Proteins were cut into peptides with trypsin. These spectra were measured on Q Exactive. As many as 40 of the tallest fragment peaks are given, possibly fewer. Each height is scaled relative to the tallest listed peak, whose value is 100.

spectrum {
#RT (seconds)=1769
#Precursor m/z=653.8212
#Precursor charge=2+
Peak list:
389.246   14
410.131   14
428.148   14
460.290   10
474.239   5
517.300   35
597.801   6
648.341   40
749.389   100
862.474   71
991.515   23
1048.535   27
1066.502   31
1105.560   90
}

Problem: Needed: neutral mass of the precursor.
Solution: Taking the proton mass 1.00728 off the m/z and then multiplying by 2 gives 1305.628 Da.

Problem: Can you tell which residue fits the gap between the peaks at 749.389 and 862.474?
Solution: Gap of 113.085 observed, consistent with residue mass 113.084 for leucine or isoleucine (L/I).

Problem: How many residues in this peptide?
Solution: It contains 13 residues.

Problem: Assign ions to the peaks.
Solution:
y5: 517.300
y6 +M: 648.341
y7 +T: 749.389
y8 +L: 862.474
y9 +E: 991.515
y10 +G: 1048.535
y11 +G: 1105.560

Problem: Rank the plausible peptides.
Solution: SNGGELTMGAIEK
Match confidence: near certain, 99%

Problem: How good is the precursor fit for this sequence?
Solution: Since the calculated m/z is 653.8190, the error works out to +3.4 ppm.

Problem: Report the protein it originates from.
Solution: Allene oxide synthase, chloroplastic (CYP74A, Q96242), residues 358 to 370 (other genes whose proteins hold it: 3).

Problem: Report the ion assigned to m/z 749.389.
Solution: You are looking at y7 at m/z 749.389, which corresponds to the last 7 residues (TMGAIEK), charge 1+.

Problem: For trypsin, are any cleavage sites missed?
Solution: Zero missed sites.